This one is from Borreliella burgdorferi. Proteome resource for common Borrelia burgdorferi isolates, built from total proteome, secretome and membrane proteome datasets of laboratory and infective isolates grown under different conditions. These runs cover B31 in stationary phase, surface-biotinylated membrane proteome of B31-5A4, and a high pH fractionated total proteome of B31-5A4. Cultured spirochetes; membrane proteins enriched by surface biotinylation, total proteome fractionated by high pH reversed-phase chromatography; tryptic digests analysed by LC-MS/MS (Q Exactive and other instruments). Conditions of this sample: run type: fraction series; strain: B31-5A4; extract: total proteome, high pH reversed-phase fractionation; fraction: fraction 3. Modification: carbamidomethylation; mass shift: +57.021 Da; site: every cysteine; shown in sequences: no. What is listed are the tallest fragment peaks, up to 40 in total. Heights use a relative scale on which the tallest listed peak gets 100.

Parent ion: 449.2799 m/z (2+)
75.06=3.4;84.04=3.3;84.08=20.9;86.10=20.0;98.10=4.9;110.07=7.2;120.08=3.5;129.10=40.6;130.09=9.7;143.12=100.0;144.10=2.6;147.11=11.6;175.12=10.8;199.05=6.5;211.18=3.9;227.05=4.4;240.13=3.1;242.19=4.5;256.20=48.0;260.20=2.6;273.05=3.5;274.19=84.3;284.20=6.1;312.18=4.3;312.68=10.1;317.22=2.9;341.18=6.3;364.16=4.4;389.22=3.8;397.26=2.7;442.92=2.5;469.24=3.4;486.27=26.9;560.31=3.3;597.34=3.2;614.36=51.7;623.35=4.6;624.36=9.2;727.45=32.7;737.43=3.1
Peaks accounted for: -
Peptide call: no peptide assigned